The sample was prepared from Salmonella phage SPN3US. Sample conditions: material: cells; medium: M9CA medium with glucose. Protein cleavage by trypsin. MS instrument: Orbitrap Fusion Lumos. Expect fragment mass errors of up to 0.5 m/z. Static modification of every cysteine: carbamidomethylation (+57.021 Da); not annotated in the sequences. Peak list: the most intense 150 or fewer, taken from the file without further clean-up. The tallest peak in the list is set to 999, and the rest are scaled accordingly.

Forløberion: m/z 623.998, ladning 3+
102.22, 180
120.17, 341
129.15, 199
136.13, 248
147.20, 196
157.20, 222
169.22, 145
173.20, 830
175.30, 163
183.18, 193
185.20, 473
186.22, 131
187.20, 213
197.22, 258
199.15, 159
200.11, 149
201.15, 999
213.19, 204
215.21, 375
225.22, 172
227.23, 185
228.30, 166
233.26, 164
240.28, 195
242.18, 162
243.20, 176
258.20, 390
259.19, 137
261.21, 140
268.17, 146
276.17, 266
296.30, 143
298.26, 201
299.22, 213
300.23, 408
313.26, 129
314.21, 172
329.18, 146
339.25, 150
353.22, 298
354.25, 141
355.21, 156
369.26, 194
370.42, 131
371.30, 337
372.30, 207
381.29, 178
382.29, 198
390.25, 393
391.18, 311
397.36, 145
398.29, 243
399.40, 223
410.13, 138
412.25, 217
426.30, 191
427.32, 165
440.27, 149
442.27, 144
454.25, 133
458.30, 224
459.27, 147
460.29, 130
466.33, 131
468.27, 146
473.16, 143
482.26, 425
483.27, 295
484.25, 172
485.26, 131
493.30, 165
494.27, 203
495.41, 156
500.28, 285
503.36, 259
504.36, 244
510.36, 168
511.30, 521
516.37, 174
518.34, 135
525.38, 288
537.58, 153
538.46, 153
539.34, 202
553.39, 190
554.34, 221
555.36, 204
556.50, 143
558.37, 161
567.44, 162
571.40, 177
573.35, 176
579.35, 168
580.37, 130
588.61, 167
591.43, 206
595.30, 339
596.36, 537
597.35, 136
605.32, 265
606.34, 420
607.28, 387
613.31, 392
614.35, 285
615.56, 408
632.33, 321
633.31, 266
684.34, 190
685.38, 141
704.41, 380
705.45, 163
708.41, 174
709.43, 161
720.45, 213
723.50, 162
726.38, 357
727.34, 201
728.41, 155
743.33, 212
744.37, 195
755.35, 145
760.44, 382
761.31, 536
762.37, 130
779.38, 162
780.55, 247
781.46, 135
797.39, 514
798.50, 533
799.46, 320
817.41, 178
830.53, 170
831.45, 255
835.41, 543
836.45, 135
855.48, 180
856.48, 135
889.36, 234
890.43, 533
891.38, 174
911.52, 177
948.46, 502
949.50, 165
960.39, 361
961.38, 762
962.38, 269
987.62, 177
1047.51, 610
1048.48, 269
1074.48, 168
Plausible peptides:
1. ELQEIIAIAEQELNEK, 99%
Molecular formula: C81H136N20O30
Explained intensity: 15%
Precursor neutral mass: 1868.972 Da
Order taken from the database: E1-L2
Assigned peaks: 797.39 (b7) | 482.26 (b4-H2O or b9-H2O^2) | 390.25 (y3) | 613.31 (b5) | 760.44 (y6) | 215.21 (a2) | 960.39 (y8) | 726.38 (b6) | 371.30 (b3) | 632.33 (y5) | 500.28 (b4) | 276.17 (y2) | 503.36 (y4) | 889.36 (y7) | 727.34 (b6 M+1) | 147.20 (y1) | 684.34 (b12^2) | 243.20 (b2)